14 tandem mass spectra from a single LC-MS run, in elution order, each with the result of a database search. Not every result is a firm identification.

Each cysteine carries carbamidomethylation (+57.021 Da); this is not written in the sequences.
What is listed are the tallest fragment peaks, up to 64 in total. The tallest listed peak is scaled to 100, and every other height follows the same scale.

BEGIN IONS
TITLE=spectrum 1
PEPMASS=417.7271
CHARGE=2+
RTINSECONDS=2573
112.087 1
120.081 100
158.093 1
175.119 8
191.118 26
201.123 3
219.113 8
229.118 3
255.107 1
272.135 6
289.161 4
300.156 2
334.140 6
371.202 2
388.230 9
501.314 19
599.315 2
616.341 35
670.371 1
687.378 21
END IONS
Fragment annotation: 175.119: y1 +R, 289.161: y2 +N, 388.230: y3 +V, 501.314: y4 +L, 616.341: y5 +D, 687.378: y6 +A, 219.113: b2 +FA, 334.140: b3 +D, 158.093: y1-NH3, 272.135: y2-NH3, 371.202: y3-NH3, 599.315: y5-NH3, 191.118: a2, 201.123: int. DL-CO, 229.118: int. DL, 300.156: int. ADL, 112.087: imm R-NH3, 120.081: imm F
Best candidate: FADLVNR
Estimated confidence: confident, 99%
Precursor error: +0.1 ppm | Measured neutral mass: 833.440 Da | Order not fixed by the main ion series: none

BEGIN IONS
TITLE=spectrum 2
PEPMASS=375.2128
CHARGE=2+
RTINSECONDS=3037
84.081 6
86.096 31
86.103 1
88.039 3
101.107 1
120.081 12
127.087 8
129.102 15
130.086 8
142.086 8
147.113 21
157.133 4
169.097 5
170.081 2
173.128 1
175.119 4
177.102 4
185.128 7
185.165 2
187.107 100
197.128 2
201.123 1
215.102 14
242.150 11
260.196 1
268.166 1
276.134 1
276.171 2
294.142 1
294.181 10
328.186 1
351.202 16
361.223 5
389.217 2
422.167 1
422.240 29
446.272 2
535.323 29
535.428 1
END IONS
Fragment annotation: 147.113: y1 +K, 294.181: y2 +F, 351.202: y3 +G, 422.240: y4 +A, 535.323: y5 +I, 268.166: y5++, 215.102: b2 +DV, 328.186: b3 +I, 129.102: y1-H2O, 130.086: y1-NH3, 276.171: y2-H2O, 88.039: a1, 187.107: a2, 157.133: int. IA-CO, 185.128: int. IA, 242.150: int. IAG, 276.134: int. AGF, 389.217: int. IAGF, 84.081: imm K-NH3, 86.096: imm L/I, 101.107: imm K, 120.081: imm F
Best candidate: DVIAGFK
Estimated confidence: confident, 99%
Precursor error: -1.2 ppm | Measured neutral mass: 748.411 Da | Order not fixed by the main ion series: D1-V2

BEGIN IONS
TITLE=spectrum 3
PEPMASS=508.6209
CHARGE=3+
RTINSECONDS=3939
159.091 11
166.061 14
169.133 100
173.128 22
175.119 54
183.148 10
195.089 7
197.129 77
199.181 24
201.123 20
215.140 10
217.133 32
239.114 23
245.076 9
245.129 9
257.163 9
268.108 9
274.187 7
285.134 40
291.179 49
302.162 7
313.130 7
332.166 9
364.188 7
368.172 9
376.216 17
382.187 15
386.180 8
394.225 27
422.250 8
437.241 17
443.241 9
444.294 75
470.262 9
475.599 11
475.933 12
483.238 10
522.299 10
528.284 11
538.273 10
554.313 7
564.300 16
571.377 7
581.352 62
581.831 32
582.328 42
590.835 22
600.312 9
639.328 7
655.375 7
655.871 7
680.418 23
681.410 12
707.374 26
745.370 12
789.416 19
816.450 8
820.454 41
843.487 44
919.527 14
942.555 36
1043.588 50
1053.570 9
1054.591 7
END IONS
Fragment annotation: 175.119: y1 +R, 274.187: y2 +V, 444.294: y4 +GL, 581.352: y5 +H, 291.179: y5++, 680.418: y6 +V, 843.487: y7 +Y, 422.250: y7++, 942.555: y8 +V, 1043.588: y9 +T, 522.299: y9++, 590.835: y10++ +H, 394.225: y10+++, 475.599: y12+++ +PF, 197.129: b2 +VP, 257.163: y2-NH3, 581.831: y10-H2O++, 582.328: y10-NH3++, 564.300: b5-H2O, 169.133: a2, 173.128: int. TV-CO, 195.089: int. HG, 201.123: int. TV, 217.133: int. PF-CO, 239.114: int. HT, 245.129: int. PF, 285.134: int. FH, 364.188: int. TVY, 368.172: int. FHT-H2O, 382.187: int. PFH, 386.180: int. FHT, 483.238: int. PFHT, 745.370: int. PFHTVY, 475.933: y12+++ iso1
Best candidate: VPFHTVYVHGLVR
Estimated confidence: confident, 99%
Precursor error: +0.0 ppm | Measured neutral mass: 1522.841 Da | Order not fixed by the main ion series: G10-L11

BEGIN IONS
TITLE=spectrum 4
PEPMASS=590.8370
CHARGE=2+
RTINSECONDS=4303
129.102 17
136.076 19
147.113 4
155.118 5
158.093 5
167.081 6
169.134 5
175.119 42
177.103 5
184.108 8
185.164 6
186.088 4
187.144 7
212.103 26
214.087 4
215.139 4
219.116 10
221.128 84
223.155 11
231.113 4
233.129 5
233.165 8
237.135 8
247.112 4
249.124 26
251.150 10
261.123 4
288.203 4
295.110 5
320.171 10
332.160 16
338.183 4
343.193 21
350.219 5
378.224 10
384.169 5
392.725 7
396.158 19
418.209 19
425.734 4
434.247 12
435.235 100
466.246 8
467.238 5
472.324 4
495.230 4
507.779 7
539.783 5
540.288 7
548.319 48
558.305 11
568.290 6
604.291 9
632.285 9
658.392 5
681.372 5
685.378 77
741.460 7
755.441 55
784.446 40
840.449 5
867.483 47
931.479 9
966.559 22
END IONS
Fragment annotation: 175.119: y1 +R, 288.203: y2 +L, 472.324: y4 +LA, 658.392: y6 +GE, 755.441: y7 +P, 378.224: y7++, 215.139: b2 +LT, 158.093: y1-NH3, 187.144: a2
Best candidate: LTPNPGELALR
Estimated confidence: probable, 90%
Precursor error: -1.5 ppm | Measured neutral mass: 1179.659 Da | Order not fixed by the main ion series: L1-T2, P3-N4, G6-E7, L8-A9

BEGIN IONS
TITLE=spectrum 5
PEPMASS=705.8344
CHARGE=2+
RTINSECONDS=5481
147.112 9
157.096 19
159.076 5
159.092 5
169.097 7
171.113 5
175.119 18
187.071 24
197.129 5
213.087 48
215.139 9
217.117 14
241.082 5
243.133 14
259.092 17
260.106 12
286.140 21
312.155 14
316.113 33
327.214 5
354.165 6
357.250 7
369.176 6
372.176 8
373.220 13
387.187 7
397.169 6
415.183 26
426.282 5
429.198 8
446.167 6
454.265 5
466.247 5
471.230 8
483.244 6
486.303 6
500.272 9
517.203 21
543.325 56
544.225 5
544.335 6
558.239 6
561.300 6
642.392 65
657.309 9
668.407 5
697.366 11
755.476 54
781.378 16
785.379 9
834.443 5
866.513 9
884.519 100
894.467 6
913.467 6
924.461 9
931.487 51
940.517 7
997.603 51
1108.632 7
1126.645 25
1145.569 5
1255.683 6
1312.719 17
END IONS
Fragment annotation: 175.119: y1 +R, 561.300: y5, 781.378: y7 +GY, 894.467: y8 +L, 446.167: b4, 517.203: b5 +A
Best candidate: [Gln->pyro-Glu]-QGYNALGYSLADR
Estimated confidence: probable, 90%
Precursor error: -2.3 ppm | Measured neutral mass: 1409.654 Da | Order not fixed by the main ion series: Q1-N4, G7-Y8, S9-D12

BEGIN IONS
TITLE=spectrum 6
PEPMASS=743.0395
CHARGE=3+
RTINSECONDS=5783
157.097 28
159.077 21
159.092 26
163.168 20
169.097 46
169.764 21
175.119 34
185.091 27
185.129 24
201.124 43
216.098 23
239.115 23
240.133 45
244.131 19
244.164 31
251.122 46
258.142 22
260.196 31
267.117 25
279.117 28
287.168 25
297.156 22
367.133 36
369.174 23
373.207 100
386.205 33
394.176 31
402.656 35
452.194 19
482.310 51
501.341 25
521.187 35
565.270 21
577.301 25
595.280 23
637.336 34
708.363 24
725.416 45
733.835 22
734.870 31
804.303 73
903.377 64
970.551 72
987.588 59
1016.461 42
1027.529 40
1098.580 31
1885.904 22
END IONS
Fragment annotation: 373.207: y3 +PEK, 725.416: y7, 1027.529: y11, 1098.580: y12 +A, 521.187: b5, 804.303: b8 +PDA, 903.377: b9 +V, 1016.461: b10 +L, 258.142: y2-H2O, 216.098: int. AGS, 240.133: int. PAA
Best candidate: MM[Oxidation]GANPDAVLIAGSGTPAALPEK
Estimated confidence: possible, 50%
Runners-up: M[Oxidation]MGANPDAVLIAGSGTPAALPEK - possible, 40%
Measured neutral mass: 2226.097 Da

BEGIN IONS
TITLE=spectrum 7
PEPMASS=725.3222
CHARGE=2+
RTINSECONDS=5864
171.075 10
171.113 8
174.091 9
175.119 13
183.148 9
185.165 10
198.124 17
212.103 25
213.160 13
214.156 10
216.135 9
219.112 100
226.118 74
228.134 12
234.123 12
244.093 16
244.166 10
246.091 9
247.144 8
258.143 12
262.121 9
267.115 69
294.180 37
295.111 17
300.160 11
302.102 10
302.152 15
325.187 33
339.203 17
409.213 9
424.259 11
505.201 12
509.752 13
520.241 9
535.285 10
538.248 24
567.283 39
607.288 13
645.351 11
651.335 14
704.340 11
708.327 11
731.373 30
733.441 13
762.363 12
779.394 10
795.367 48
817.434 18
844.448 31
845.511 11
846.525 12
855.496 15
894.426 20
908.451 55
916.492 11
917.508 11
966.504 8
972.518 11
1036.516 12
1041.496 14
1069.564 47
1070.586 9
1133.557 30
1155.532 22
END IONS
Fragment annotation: 294.180: y2 +FK, 409.213: y3 +D, 538.248: y4 +E, 651.335: y5 +I, 779.394: y6 +Q, 894.426: y7 +D, 1041.496: y8 +F, 1155.532: y9 +N, 295.111: b2 +YM, 520.241: y4-H2O, 762.363: y6-NH3, 267.115: a2, 505.201: int. NFDQ
Best candidate: YMNFDQIEDFK
Estimated confidence: confident, 99%
Precursor error: +1.1 ppm | Measured neutral mass: 1448.630 Da | Order not fixed by the main ion series: Y1-M2, F10-K11
Probably co-isolated: FGIPQISTGDM[Oxidation]LR, charge 2, m/z 725.87; its peaks: 175.119: y1, 607.288: y5, 795.367: y7, 908.451: y8, 1036.516: y9, 1133.557: y10

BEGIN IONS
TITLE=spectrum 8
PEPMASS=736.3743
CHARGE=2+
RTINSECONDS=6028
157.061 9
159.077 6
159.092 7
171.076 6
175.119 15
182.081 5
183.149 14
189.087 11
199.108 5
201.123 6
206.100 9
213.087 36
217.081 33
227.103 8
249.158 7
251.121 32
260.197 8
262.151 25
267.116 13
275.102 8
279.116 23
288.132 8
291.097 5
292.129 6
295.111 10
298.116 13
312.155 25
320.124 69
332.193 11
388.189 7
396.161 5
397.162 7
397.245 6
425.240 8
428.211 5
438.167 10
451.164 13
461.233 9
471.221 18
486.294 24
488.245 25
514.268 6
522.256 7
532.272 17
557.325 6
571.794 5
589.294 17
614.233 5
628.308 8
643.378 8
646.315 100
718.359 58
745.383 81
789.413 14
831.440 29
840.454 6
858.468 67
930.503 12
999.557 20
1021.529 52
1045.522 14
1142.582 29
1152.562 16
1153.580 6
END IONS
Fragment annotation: 332.193: y4, 461.233: y5 +E, 532.272: y6 +A, 831.440: y8 +IW, 930.503: y9 +V, 1045.522: y10 +D, 1142.582: y11 +P, 571.794: y11++, 217.081: b2 +TD, 201.123: y2-NH3, 312.155: b3-H2O, 189.087: a2, 425.240: int. LPDV, 514.268: int. DVIW, 159.092: imm W
Best candidate: TDLPDVIWAEGGAK
Estimated confidence: confident, 99%
Precursor error: -1.0 ppm | Measured neutral mass: 1470.734 Da | Order not fixed by the main ion series: T1-D2, I7-W8, G11-K14
Probably co-isolated: DGFMYLVGTPESR, charge 2, m/z 736.35; its peaks: 175.119: y1, 262.151: y2, 320.124: b3, 451.164: b4, 488.245: y4, 589.294: y5, 646.315: y6, 745.383: y7, 858.468: y8, 1021.529: y9, 1152.562: y10

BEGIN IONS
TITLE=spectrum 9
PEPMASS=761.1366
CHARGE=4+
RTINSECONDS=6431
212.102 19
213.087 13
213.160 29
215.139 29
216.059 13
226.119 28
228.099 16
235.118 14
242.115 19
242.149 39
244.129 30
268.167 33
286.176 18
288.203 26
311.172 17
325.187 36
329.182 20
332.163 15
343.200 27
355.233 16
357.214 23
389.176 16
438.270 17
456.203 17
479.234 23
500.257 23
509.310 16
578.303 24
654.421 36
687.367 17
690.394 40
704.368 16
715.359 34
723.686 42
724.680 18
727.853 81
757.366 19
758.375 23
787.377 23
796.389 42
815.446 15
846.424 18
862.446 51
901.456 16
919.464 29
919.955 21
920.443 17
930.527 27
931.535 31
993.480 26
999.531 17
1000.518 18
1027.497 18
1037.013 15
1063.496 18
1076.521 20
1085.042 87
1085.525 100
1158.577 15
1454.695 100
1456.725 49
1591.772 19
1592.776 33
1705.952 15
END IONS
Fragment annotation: 690.394: y6, 862.446: y8 +GD, 500.257: y9++ +H, 1454.695: y14, 727.853: y14++, 1591.772: y15 +H, 796.389: y15++, 919.464: y17++ +FV, 1085.042: y20++ +PSF, 723.686: y20+++, 757.366: y21+++ +T, 242.149: b3 +VAA, 343.200: b4 +T, 787.377: y15-H2O++, 1027.497: y19-H2O++, 1076.521: y20-NH3++, 325.187: b4-H2O, 438.270: b5-H2O, 509.310: b6-H2O, 215.139: int. TL, 226.119: int. AAT-H2O, 235.118: int. HP, 244.129: int. AAT, 268.167: int. ATL-H2O, 286.176: int. ATL, 332.163: int. PSF, 357.214: int. AATL, 715.359: int. PSFFVH, 1592.776: y15 iso1
Best candidate: VAATLASTGTPSFFVHPAEASHGDLGMITR
Estimated confidence: probable, 90%
Precursor error: +3.2 ppm | Measured neutral mass: 3040.517 Da | Order not fixed by the main ion series: V1-A3, L5-G9, P11-F13, F14-V15, P17-S21, G23-D24, L25-R30

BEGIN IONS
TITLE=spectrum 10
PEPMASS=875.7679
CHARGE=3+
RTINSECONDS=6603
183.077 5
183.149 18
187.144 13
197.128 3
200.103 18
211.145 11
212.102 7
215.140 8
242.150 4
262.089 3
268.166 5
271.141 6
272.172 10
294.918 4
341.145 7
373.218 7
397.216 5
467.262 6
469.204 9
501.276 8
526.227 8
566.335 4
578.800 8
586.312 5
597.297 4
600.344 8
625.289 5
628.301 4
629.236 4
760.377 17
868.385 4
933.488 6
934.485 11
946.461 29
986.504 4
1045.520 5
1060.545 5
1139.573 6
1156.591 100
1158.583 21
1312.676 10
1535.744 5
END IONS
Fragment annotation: 272.172: y2 +PR, 373.218: y3 +T, 501.276: y4 +Q, 600.344: y5 +V, 760.377: y6 +C, 946.461: y7 +W, 1156.591: y9 +PL, 578.800: y9++, 1312.676: y11 +GV, 200.103: b2 +AQ, 271.141: b3 +A, 1139.573: y9-NH3, 183.077: b2-NH3, 467.262: b5-H2O, 566.335: b6-H2O, 183.149: int. PL-CO, 187.144: int. TL-CO, 197.128: int. VP, 211.145: int. PL, 212.102: int. PN, 215.140: int. TL, 341.145: int. PNE, 469.204: int. PNEQ, 526.227: int. PNEQG, 625.289: int. PNEQGV
Best candidate: AQATLVTCPNEQGVPLWCVQTPR
Estimated confidence: probable, 90%
Precursor error: -0.8 ppm | Measured neutral mass: 2624.282 Da | Order not fixed by the main ion series: A1-Q2, T4-Q12, G13-V14, P15-L16, P22-R23

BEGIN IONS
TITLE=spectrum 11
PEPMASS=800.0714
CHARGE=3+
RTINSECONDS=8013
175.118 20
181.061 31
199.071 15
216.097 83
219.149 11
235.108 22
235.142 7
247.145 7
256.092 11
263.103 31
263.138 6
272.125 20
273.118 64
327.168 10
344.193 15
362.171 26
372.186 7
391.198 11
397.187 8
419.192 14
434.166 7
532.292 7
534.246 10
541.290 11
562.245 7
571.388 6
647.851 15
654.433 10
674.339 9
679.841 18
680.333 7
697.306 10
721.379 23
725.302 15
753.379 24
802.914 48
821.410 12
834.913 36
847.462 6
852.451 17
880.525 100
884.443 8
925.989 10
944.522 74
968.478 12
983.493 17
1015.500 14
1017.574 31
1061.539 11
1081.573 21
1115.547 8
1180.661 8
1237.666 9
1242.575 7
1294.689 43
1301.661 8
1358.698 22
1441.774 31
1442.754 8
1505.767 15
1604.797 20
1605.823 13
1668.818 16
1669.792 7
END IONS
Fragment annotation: 175.118: y1 +R, 674.339: y6, 821.410: y7 +F, 968.478: y8 +F, 1115.547: y9 +F
Best candidate: FQGKPEHVVNFFFFVAEEAR
Estimated confidence: probable, 90%
Precursor error: +0.7 ppm | Measured neutral mass: 2397.192 Da | Order not fixed by the main ion series: F1-F11, V15-A19
Probably co-isolated: SQGVDFVYFGGYHPEM[Oxidation]GLLLR, charge 3, m/z 801.06; its peaks: 216.097: b2, 273.118: b3, 372.186: b4, 571.388: y5, 847.462: y7, 944.522: y8, 1081.573: y9, 1301.661: y11, 1668.818: y14

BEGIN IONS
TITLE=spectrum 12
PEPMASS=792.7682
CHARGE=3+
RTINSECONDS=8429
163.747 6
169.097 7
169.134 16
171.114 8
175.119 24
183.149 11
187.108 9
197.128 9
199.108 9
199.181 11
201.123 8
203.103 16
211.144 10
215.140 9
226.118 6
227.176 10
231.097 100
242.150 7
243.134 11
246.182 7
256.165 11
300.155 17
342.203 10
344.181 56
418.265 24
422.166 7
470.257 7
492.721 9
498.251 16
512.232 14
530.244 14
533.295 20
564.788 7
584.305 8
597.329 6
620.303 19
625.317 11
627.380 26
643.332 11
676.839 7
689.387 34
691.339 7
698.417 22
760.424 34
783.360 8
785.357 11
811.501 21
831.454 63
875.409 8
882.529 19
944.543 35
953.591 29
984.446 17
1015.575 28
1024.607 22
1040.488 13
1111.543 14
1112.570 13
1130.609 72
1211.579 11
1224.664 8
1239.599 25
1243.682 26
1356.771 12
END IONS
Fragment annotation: 175.119: y1 +R, 627.380: y5, 698.417: y6 +A, 811.501: y7 +L, 882.529: y8 +A, 953.591: y9 +A, 1024.607: y10 +A, 256.165: b3 +AAL, 1040.488: b10, 1111.543: b11 +A, 1239.599: b12 +Q, 620.303: b12++, 676.839: b13++ +I, 512.232: b10-NH3++
Best candidate: AALPDRETADAQIAAALAPLLER
Estimated confidence: confident, 99%
Precursor error: +0.8 ppm | Measured neutral mass: 2375.283 Da | Order not fixed by the main ion series: A1-L3, P4-D10, P19-E22

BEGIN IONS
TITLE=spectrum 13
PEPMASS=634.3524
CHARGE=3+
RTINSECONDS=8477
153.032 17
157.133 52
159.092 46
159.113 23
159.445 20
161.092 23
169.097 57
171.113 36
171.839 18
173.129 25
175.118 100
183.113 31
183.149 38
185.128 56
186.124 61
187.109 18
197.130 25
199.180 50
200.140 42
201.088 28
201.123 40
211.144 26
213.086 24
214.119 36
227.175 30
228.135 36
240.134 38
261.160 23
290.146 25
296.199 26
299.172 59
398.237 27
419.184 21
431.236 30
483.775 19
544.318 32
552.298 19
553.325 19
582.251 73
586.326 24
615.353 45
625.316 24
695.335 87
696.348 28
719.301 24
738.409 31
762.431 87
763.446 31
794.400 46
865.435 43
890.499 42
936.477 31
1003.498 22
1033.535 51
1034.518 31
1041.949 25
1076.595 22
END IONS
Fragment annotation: 175.118: y1 +R, 431.236: y3 +QQ, 544.318: y4 +I, 615.353: y5 +A, 762.431: y6 +F, 890.499: y7 +Q, 552.298: y9++ +NV, 185.128: b2 +AL, 299.172: b3 +N, 398.237: b4 +V, 157.133: a2
Best candidate: ALNVVGLMNVQFAIQQR
Estimated confidence: confident, 99%
Precursor error: +0.0 ppm | Measured neutral mass: 1900.035 Da | Order not fixed by the main ion series: A1-L2, V5-M8, N9-V10

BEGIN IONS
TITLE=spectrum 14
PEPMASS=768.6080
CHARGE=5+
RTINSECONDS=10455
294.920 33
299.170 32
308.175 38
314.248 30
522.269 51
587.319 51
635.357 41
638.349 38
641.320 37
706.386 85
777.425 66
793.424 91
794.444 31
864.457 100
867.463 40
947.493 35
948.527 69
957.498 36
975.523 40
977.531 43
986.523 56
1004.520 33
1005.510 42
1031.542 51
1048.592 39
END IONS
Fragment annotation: 522.269: y4, 635.357: y5 +L, 706.386: y6 +A, 793.424: y7 +S, 864.457: y8 +A, 977.531: y9 +L, 1048.592: y10 +A, 975.523: y19++, 1031.542: y10-NH3, 587.319: int. PVATFA
Best candidate: GVPVATFAIGEAGAANAALHAIATLATTDDALASALEAFR
Estimated confidence: possible, 60%
Runners-up: none of these - possible, 40%
Measured neutral mass: 3838.004 Da

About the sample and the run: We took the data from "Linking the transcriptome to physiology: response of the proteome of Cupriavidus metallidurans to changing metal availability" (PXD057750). Organism(s): Cupriavidus metallidurans CH34. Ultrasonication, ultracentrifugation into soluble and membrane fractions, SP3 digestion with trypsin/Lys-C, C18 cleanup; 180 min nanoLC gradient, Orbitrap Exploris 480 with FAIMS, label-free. Experimental condition: medium: Tris-buffered mineral salt medium with sodium gluconate. The proteins underwent trypsin digestion. Instrument = Orbitrap Exploris 480; fragmentation = HCD.